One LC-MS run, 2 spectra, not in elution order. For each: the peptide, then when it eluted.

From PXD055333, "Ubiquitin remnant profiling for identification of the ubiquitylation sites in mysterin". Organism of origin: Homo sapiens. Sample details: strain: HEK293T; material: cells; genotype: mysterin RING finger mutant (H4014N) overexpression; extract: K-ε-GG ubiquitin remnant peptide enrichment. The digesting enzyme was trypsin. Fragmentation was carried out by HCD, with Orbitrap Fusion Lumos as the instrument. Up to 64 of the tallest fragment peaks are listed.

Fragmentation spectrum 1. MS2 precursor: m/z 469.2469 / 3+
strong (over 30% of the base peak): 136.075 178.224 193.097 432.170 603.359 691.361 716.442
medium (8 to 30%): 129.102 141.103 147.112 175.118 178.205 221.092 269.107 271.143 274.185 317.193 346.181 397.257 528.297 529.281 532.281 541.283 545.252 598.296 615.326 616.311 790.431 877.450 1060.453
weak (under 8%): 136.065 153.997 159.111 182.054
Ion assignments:
y1: 147.112
y3: 397.257
y4: 528.297
y5: 691.361
y5^2+: 346.181
y6: 790.431
y7: 877.450
b4: 529.281
b5: 616.311
y1-H2O: 129.102
b5-H2O: 598.296
internal YMH: 432.170
internal YMHL: 545.252
immonium Y: 136.075
Proposed sequence: K[+114.0429]TGQSVYMHLK (prob. 99%)
RT: 39.2 min

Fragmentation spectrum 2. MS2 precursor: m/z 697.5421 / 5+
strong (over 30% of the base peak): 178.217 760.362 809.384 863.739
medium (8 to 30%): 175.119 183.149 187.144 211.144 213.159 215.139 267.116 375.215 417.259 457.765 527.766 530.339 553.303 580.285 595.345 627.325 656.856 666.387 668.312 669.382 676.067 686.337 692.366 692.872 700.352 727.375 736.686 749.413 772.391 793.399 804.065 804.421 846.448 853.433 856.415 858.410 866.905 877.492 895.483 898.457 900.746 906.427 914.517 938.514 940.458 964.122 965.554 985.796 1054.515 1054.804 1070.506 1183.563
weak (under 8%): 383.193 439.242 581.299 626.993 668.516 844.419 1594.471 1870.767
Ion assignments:
y1: 175.119
y2: 417.259
y3: 530.339
y10^2+: 656.856
y11^2+: 692.366
y12^2+: 772.391
y17^3+: 736.686
y18^3+: 760.362
y19^3+: 809.384
y20^3+: 863.739
y21^3+: 906.427
b2: 211.144
b6: 595.345
b7: 666.387
b9: 895.483
b8-H2O: 749.413
b9-H2O: 877.492
a2: 183.149
internal PIGD: 383.193
internal PIGDVA: 553.303
y11^2+ isotope: 692.872
Proposed sequence: LPIGDVATQYFADRDMFC[+57.0215]AGRVPEEDLK[+114.0429]R (prob. 99%)
RT: 82.6 min